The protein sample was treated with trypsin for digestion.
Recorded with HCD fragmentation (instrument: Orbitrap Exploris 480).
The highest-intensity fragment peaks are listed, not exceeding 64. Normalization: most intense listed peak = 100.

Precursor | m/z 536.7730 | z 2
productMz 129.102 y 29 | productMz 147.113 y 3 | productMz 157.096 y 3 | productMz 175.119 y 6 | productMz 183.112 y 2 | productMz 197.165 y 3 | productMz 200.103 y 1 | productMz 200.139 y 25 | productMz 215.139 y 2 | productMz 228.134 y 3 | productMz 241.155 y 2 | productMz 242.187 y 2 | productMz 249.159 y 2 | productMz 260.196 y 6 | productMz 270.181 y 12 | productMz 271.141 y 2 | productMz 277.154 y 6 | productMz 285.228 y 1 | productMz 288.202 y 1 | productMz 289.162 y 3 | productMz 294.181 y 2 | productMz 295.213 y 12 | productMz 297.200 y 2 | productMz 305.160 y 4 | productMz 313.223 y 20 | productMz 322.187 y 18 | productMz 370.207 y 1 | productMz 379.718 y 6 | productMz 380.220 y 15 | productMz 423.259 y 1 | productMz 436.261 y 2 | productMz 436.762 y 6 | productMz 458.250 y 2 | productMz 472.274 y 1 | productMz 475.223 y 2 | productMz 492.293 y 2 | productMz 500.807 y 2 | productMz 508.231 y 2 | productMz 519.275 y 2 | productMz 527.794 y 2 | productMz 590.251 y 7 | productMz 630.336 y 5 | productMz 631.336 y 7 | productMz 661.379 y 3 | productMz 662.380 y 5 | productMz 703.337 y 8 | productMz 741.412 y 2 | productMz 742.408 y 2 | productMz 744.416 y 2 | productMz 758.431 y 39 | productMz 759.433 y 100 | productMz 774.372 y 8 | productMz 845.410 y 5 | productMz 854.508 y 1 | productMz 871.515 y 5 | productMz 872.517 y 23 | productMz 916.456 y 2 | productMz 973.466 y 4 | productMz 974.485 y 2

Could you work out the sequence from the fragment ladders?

The precursor's neutral mass is 1071.531 Da, given m/z 536.7730 and charge 2+.

y ladder from the C-terminus, baseline water + proton = 19.018:
y1 175.119: +156.101 = R
y2 289.162: +114.043 = N
y? 475.223: +186.061 = perhaps W, or A + D, or E + G (order unknown)
y? 590.251: +115.028 = D
y? 703.337: +113.086 = L/I
y? 774.372: +71.035 = A
y? 845.410: +71.038 = A
y? 916.456: +71.046 = A
y? 973.466: +57.010 = G
Last y ion to MH+: 99.07 = V

b series, read from the N-terminus, beginning at a proton (1.007):
b? 157.096: +156.089 = perhaps R, or G + V (order unknown)
b? 228.134: +71.038 = A
b? 370.207: +142.073 = possibly A + A

Partial sequence: VGAAALD(186.061 Da)NR. Mass does not tell L from I, so L stands for either.

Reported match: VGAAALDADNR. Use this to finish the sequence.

186.061: AD, 186.064 by calculation
Whole peptide: calculated 1071.531 Da, measured 1071.531.

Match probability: 0.99
Marked peaks: 129.102 a2, 157.096 b2, 175.119 y1, 200.103 int GAA, 200.139 a3, 228.134 b3, 271.141 int GAAA, 289.162 y2, 370.207 b5, 475.223 y4, 590.251 y5, 703.337 y6, 774.372 y7, 845.410 y8, 916.456 y9, 973.466 y10
Probable co-eluting peptide: AKLPGFRPGK (2+), giving 147.113 y1, 313.223 b3, 661.379 y6, 758.431 y7, 871.515 y8